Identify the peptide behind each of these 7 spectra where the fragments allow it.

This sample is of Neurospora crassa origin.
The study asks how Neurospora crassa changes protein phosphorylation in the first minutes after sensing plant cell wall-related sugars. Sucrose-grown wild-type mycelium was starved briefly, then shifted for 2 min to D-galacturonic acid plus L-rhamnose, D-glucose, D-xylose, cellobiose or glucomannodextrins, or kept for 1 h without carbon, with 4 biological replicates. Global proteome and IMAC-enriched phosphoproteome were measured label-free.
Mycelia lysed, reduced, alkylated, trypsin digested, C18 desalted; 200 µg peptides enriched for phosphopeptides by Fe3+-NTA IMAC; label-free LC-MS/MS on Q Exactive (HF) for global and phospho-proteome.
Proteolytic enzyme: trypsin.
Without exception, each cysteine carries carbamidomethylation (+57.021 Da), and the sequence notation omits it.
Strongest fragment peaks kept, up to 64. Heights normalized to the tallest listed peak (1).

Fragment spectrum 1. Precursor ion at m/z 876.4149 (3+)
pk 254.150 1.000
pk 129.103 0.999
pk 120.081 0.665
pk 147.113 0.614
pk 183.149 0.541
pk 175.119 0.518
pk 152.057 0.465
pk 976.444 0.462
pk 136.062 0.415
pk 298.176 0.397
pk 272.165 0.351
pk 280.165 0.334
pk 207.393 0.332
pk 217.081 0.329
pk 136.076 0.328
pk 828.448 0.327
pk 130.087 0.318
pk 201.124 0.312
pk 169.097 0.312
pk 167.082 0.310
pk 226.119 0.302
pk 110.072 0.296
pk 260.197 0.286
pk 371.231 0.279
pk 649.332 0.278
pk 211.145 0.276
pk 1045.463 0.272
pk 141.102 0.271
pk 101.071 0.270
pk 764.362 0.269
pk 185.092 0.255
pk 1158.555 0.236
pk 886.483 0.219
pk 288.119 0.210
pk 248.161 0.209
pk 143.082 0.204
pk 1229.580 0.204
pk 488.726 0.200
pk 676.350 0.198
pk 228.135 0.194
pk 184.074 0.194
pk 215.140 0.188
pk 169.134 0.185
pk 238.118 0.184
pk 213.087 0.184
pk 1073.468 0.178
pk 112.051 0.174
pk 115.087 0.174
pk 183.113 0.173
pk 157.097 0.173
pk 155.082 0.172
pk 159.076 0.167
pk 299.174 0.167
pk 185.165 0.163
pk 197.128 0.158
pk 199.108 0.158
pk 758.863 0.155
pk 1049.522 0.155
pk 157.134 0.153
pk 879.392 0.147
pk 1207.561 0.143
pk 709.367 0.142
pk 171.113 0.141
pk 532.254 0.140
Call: GTIVQGLNDTSTLAIS[Phospho]PDDCQLTK
Confidence: firm
Other contenders: none
Theoretical neutral mass: 2626.2197 Da; From protein: Sulfite reductase [NADPH] subunit beta (cys-4, Q7S8U6)
Peak assignments:
  254.150 b3-H2O
  129.103 y1-H2O
  147.113 y1
  976.444 y8
  272.165 b3
  130.087 y1-NH3
  371.231 b4
  649.332 y5
  1045.463 y9-H3PO4
  101.071 Q immonium
  764.362 y6
  1158.555 y10-H3PO4
  248.161 y2
  1229.580 y11-H3PO4
  488.726 y8++
  159.076 b2
  299.174 internal QGL
  879.392 y7

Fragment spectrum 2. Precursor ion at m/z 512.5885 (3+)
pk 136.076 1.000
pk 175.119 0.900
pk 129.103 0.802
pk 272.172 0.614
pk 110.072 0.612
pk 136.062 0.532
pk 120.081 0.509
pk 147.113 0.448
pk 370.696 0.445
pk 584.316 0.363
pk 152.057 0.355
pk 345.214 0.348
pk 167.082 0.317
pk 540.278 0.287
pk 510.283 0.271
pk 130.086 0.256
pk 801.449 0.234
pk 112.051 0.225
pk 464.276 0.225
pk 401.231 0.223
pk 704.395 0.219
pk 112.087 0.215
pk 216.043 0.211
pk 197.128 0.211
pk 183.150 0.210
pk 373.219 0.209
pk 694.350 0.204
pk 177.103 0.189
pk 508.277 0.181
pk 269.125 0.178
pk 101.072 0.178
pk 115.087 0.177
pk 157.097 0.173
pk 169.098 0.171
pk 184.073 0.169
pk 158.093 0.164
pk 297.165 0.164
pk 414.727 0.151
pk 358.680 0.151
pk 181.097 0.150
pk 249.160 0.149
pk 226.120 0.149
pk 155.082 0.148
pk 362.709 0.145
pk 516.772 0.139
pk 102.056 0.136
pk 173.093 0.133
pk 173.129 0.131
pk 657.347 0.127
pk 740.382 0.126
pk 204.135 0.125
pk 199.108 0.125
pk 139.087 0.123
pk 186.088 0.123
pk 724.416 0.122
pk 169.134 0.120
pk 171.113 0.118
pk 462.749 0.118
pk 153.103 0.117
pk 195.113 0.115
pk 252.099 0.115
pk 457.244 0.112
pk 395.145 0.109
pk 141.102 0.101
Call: SKSS[Phospho]PAPPPVYPTK
Confidence: tentative
Other contenders: SKS[Phospho]SPAPPPVYPTK - speculative; S[Phospho]KSSPAPPPVYPTK - speculative
Localization is not certain.
From protein: GTPase activating protein (NCU06362, Q7S9U4)
Peak assignments for the first candidate:
  136.076 Y immonium
  129.103 y1-H2O
  147.113 y1
  345.214 y3
  540.278 b6-H3PO4
  130.086 y1-NH3
  801.449 y7
  401.231 y7++
  704.395 y6
  508.277 y4
  199.108 b2-NH3
  457.244 internal PPVY

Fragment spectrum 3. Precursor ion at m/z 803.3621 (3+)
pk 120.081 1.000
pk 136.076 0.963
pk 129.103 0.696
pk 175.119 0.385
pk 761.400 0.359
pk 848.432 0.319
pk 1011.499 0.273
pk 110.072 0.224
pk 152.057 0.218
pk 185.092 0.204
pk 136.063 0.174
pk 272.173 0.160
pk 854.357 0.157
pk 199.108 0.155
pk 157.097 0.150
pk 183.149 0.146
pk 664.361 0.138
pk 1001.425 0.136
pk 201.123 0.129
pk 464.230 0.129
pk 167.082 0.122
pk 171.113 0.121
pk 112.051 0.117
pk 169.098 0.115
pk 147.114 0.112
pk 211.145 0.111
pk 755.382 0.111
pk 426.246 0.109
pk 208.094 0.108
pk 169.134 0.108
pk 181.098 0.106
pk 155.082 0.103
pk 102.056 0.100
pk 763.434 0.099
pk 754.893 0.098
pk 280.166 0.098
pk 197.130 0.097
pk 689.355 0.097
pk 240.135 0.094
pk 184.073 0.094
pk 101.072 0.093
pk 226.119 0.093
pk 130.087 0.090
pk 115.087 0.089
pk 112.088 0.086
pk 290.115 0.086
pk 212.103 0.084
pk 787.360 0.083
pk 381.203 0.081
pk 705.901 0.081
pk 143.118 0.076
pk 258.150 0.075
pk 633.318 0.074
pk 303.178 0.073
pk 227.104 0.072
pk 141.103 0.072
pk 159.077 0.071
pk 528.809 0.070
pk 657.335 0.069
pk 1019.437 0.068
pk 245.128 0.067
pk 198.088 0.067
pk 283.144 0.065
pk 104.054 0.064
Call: RTS[Phospho]VFGGSFYGSAYSPSIAMSR
Confidence: tentative
Other contenders: RT[Phospho]SVFGGSFYGSAYSPSIAMSR - speculative
Localization is not certain.
From protein: Btz domain-containing protein (NCU04270, Q7RVU7)
Peak assignments for the first candidate:
  120.081 F immonium
  136.076 Y immonium
  175.119 y1
  761.400 y7
  848.432 y8
  1011.499 y9
  185.092 internal SP
  854.357 b8-H2O
  157.097 internal SP-CO
  1001.425 b9-H2O
  201.123 internal SI
  464.230 y4
  167.082 internal SP-H2O
  426.246 b4-H3PO4
  112.088 R-NH3 immonium
  381.203 y7++
  159.077 internal SA
  1019.437 b9
  245.128 y2-NH3
  104.054 M immonium

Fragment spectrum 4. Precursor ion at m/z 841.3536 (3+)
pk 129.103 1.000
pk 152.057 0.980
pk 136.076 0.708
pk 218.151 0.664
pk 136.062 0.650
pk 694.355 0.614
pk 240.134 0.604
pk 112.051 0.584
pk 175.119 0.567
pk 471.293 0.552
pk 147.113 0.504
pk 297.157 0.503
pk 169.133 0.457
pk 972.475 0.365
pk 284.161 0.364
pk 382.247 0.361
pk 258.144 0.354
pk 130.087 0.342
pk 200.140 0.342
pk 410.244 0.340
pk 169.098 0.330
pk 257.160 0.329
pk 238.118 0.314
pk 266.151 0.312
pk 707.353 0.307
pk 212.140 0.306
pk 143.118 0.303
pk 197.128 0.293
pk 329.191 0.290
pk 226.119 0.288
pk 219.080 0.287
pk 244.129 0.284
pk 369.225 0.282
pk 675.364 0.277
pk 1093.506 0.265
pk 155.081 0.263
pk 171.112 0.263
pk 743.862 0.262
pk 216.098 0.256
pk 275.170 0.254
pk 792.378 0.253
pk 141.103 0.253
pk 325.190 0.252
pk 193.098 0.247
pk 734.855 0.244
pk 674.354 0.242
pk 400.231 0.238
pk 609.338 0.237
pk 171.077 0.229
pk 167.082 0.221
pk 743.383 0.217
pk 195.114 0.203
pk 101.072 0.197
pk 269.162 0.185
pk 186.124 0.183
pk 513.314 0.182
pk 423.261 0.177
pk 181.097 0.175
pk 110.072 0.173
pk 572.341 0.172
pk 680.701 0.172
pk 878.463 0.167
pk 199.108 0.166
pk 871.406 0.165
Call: GLSGLSQSNDASVS[Phospho]S[Phospho]PAAERDDAK
Confidence: speculative
Other contenders: GLSGLSQSNDAS[Phospho]VSS[Phospho]PAAERDDAK - speculative
Localization is not certain.
Peak assignments for the first candidate:
  129.103 y1-H2O
  218.151 y2
  240.134 b3-H2O
  147.113 y1
  297.157 b4-H2O
  972.475 y9
  258.144 b3
  130.087 y1-NH3
  200.140 y2-H2O
  410.244 b5-H2O
  143.118 a2
  171.112 b2
  101.072 Q immonium

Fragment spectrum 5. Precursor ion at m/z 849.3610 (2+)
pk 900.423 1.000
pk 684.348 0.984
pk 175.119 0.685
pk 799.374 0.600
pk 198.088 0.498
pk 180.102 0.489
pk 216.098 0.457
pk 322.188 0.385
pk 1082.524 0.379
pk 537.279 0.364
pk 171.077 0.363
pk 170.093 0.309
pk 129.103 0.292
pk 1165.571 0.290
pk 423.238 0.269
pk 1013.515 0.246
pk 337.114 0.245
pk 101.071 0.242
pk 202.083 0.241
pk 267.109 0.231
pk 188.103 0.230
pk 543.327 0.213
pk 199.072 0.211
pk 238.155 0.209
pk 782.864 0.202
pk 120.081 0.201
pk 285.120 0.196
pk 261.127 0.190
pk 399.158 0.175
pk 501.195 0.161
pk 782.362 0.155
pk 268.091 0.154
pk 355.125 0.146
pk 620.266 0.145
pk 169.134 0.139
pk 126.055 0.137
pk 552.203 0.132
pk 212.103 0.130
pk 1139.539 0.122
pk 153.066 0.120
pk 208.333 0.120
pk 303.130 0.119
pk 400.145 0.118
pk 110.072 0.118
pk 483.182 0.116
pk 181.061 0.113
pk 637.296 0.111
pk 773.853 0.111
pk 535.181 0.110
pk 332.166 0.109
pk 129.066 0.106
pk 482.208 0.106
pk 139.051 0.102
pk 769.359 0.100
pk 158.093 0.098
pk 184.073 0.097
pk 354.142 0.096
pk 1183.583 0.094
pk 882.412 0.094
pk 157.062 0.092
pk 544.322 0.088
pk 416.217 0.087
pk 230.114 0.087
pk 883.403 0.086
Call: QSSNTS[Phospho]LTDFNTFR
Confidence: firm
Other contenders: none
Theoretical neutral mass: 1696.7094 Da; From protein: non-specific serine/threonine protein kinase (stk-10, V5IQP2)
Peak assignments:
  900.423 y7
  684.348 y5
  175.119 y1
  799.374 y6
  198.088 b2-H2O
  216.098 b2
  322.188 y2
  1082.524 y9-H3PO4
  537.279 y4
  423.238 y3
  1013.515 y8
  101.071 a1
  202.083 internal SN
  188.103 a2
  199.072 b2-NH3
  120.081 F immonium
  285.120 b3-H2O
  501.195 b5-NH3
  303.130 b3
  400.145 b4-NH3
  158.093 y1-NH3
  184.073 internal SN-H2O
  1183.583 y10-H3PO4
  882.412 y7-H2O
  883.403 y7-NH3

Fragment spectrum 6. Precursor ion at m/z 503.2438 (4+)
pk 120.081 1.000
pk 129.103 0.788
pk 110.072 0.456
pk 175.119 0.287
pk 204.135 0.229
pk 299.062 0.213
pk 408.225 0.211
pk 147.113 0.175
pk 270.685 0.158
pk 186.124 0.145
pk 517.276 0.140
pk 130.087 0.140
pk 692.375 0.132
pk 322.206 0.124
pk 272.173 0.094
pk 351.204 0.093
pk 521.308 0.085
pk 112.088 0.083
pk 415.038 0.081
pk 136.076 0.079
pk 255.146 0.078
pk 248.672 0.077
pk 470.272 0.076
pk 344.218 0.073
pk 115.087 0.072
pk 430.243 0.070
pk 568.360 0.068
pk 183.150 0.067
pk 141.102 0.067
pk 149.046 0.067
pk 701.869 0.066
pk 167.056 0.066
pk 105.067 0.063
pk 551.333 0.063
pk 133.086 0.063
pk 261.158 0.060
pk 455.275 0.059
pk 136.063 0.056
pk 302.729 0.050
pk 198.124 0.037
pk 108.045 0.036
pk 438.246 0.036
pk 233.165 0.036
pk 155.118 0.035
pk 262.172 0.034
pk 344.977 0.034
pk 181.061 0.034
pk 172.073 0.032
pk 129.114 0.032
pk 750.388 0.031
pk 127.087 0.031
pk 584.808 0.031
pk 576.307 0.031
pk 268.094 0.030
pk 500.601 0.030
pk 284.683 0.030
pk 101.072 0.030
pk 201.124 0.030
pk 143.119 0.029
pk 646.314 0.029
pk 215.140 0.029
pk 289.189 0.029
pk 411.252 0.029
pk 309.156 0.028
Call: S[Phospho]QSKPPHARPTPESSAPR
Confidence: tentative
Other contenders: SQS[Phospho]KPPHARPTPESSAPR - speculative
Localization is not certain.
From protein: AAA family ATPase (NCU02420, V5IKK6)
Peak assignments for the first candidate:
  110.072 H immonium
  175.119 y1
  517.276 y5
  272.173 y2
  112.088 R-NH3 immonium
  255.146 y2-NH3
  430.243 y4
  701.869 y13++
  129.114 R immonium
  750.388 y14++
  584.808 y11++
  500.601 y14+++
  101.072 Q immonium
  646.314 y6

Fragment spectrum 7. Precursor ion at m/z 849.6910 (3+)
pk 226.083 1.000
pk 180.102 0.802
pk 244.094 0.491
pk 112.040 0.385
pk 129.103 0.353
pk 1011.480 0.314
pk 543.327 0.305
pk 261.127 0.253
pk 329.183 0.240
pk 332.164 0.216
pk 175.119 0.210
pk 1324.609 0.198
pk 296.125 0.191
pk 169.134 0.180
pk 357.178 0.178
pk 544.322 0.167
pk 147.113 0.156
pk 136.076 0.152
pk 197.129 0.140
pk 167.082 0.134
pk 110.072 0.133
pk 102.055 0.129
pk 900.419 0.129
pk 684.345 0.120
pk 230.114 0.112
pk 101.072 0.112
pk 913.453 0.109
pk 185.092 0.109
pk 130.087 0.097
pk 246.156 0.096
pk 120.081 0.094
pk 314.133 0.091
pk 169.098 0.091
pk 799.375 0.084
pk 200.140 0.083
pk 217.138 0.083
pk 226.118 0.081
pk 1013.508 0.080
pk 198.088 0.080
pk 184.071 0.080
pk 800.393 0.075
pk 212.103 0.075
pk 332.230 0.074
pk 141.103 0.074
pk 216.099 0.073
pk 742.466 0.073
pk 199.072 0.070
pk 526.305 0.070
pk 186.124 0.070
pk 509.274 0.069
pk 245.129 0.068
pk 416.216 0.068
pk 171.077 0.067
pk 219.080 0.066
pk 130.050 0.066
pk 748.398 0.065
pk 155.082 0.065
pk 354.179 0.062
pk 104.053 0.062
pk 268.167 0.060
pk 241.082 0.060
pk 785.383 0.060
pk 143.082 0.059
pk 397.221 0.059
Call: LM[Oxidation]AATQEES[Phospho]DEEMEDAKPNGKK
Confidence: tentative
Other contenders: LM[Oxidation]AAT[Phospho]QEESDEEMEDAKPNGKK - speculative
Localization is not certain.
From protein: FK506-binding protein 4 (fkr-4, Q7SCN0)
Peak assignments for the first candidate:
  129.103 y1-H2O
  543.327 y5
  261.127 b2
  332.164 b3
  147.113 y1
  197.129 b2-CH4SO
  102.055 E immonium
  101.072 Q immonium
  130.087 y1-NH3
  332.230 y3
  526.305 y5-NH3
  104.053 M immonium
  268.167 b3-CH4SO